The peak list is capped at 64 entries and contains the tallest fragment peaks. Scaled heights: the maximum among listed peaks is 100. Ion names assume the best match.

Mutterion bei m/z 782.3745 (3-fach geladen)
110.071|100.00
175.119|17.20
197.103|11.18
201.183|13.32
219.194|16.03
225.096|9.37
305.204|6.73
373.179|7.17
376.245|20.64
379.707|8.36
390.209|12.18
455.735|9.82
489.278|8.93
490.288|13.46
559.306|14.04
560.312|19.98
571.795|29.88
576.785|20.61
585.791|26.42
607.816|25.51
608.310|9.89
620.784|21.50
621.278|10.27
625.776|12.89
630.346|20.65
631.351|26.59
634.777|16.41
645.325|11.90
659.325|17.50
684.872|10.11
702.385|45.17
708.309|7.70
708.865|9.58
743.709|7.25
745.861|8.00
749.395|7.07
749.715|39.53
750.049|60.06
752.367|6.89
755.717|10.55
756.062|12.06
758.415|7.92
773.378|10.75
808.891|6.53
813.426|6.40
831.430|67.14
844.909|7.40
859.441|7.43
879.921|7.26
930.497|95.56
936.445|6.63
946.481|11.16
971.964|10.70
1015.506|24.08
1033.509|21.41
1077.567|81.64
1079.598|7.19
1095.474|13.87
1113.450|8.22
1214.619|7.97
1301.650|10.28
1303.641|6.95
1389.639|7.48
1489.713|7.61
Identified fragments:
mz,ion
175.119,y1
390.209,y3
489.278,y4
560.312,y5
631.351,y6
702.385,y7
831.430,y8
930.497,y9
1077.567,y10
1214.619,y11
607.816,y11++
1301.650,y12
1489.713,y14
844.909,y16++
376.245,b1
490.288,b2
634.777,b9++
708.309,b10++
373.179,y3-NH3
813.426,y8-H2O
936.445,y18-H3PO4++
559.306,b3-H3PO4
630.346,b4-H3PO4
758.415,b5-H3PO4
859.441,b6-H3PO4
946.481,b7-H3PO4
1033.509,b8-H3PO4
585.791,b9-H3PO4++
625.776,b9-H2O++
659.325,b10-H3PO4++
708.865,b11-H3PO4++
773.378,b12-H3PO4++
808.891,b13-H3PO4++
879.921,b15-H3PO4++
749.715,p-H3PO4+++
197.103,SH-CO internal
225.096,SH internal
110.071,immonium H
750.049,p-H3PO4+++ M+1
Likeliest peptide: [+304.2054]-ANS[+79.9663]AQTSSHFVEAAAVTNR (0.99)
PTMs: an iTRAQ 8-plex tag on the N-terminus and phosphorylation on S3 | Theoretical neutral mass: 2344.1116 Da | Precursor error: -4.2 ppm | Bond coverage: 15 of 18 | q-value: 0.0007 | Observed mass: 2344.102 Da | Residues whose order the peaks leave open: A4-Q5, T6-S7, T17-N18

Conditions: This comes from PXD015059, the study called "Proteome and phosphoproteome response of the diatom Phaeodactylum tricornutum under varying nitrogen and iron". The sample comes from Phaeodactylum tricornutum. Experimental condition: material: cells. The peptides result from digestion with trypsin. Mass spectrometer used: LTQ Orbitrap Velos.